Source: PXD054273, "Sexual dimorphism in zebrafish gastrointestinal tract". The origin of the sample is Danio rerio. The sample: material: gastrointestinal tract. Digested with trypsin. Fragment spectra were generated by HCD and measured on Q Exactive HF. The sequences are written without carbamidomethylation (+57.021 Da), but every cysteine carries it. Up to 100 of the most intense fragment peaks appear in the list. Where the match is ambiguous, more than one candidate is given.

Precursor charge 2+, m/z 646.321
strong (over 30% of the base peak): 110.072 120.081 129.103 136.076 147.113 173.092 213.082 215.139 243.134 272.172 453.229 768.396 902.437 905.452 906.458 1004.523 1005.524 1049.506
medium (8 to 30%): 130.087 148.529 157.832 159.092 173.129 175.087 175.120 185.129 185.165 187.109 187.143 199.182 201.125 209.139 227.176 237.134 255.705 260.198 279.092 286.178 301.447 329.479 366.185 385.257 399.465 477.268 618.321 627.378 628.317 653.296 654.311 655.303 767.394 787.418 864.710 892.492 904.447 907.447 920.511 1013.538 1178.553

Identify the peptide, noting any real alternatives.
IEFDCELIPR
Match probability: 0.99

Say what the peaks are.
120.081  Imm-F
175.120  y(1)
215.139  a(2)
243.134  b(2)
272.172  y(2)
385.257  y(3)
627.378  y(5)
787.418  y(6)
902.437  y(7)
1049.506  y(8)
1178.553  y(9)

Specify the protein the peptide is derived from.
Protein RCC2 homolog (rcc2, Q6NYE2), residues 274 to 283.

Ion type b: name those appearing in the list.
b2.

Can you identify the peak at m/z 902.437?
Identity of m/z 902.437: y(7) - the last 7 residues (DCELIPR), charge 1+.

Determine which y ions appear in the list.
y1, y2, y3, y5, y6, y7, y8 and y9.